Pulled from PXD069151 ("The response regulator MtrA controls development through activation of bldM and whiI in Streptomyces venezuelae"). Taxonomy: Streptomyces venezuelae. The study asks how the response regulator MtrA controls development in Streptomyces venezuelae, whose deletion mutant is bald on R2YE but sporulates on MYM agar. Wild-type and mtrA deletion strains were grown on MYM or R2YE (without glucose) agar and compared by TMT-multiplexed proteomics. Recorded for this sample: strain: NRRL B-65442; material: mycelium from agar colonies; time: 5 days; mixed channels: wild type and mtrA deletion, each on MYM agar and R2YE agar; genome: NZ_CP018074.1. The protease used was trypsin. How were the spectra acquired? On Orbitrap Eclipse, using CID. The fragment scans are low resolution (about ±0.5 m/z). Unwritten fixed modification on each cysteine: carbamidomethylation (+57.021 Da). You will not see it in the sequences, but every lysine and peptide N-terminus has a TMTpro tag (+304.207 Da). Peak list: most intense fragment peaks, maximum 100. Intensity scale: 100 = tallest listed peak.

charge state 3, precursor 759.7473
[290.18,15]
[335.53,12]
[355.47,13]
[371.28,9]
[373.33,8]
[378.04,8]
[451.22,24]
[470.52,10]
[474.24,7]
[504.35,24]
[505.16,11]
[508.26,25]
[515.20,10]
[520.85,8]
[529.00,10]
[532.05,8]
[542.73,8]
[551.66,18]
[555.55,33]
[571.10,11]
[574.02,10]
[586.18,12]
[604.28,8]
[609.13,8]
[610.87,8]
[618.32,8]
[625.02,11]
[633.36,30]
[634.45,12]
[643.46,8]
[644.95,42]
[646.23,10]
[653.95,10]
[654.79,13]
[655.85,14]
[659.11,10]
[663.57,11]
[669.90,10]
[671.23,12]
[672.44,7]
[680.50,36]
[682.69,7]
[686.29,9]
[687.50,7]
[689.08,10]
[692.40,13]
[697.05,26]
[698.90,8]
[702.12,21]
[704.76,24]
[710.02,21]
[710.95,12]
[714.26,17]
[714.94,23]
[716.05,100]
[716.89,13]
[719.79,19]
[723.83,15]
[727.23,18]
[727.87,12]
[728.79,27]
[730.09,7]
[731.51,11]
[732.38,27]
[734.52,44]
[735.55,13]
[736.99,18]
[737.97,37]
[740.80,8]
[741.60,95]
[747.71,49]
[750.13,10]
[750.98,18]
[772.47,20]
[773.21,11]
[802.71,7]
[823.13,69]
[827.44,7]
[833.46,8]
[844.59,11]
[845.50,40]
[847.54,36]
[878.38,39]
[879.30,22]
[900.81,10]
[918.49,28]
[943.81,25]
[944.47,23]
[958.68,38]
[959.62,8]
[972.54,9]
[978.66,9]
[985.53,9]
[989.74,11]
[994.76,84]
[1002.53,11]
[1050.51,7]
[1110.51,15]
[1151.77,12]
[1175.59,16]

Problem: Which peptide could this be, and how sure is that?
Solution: ALADAVLGSGEAALTELTDR
Estimated confidence: almost certain, 99%

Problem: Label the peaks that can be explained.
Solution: 716.05 b13++; 994.76 b18++; 823.13 b15++; 734.52 y6+; 644.95 b11++; 845.50 b6+; 958.68 b7+; 680.50 b12++; 847.54 y7+; 633.36 y5+; 918.49 y8+; 504.35 y4+; 772.47 b14++; 1175.59 y11+; 290.18 y2+; 735.55 y6+ isotope; 634.45 y5+ isotope; 972.54 y9-NH3+; 959.62 b7+ isotope